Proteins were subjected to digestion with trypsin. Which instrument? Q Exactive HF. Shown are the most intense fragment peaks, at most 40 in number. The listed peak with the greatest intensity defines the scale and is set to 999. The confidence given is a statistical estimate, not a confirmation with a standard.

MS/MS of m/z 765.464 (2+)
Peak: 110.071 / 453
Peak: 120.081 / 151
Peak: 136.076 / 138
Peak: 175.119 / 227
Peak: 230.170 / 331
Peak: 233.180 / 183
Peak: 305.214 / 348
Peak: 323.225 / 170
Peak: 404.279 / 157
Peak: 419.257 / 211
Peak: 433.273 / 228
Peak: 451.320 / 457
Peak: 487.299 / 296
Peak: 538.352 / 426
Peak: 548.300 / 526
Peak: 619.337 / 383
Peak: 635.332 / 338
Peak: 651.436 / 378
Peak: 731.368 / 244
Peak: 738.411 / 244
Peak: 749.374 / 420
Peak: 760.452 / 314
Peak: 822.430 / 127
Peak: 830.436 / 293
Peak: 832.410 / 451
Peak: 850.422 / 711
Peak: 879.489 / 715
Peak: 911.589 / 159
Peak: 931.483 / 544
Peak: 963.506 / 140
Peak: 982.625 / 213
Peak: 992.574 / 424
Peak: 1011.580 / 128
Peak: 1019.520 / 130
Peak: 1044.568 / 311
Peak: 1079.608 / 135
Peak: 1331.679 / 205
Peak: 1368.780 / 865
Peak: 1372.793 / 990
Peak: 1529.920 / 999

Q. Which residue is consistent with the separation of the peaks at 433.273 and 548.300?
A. Gap of 115.027 observed, consistent with residue mass 115.027 for aspartate (D).

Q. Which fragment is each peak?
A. 451.320 y1 +K(tmtpro) | 538.352 y2 +S | 651.436 y3 +L | 911.589 y5 +FL | 982.625 y6 +A | 433.273 b1 +(tmtpro)-Q | 548.300 b2 +D | 619.337 b3 +A | 879.489 b5 +FL | 992.574 b6 +L | 1079.608 b7 +S | 749.374 b4-NH3 | 1529.920 parent | 120.081 imm. F | 305.214 tag ion

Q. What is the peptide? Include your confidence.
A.
#1 (tmtpro)-QDAFLLSK(tmtpro) | 99%

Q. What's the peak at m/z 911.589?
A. The identity of the m/z 911.589 peak is y5: the last 5 residues (FLLSK), charge 1+.

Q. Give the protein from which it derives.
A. Thimet oligopeptidase (Thop1, P24155), residues 668 to 675.

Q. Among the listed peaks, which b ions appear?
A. b1, b2, b3, b5, b6 and b7.

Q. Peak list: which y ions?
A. y1, y2, y3, y5 and y6.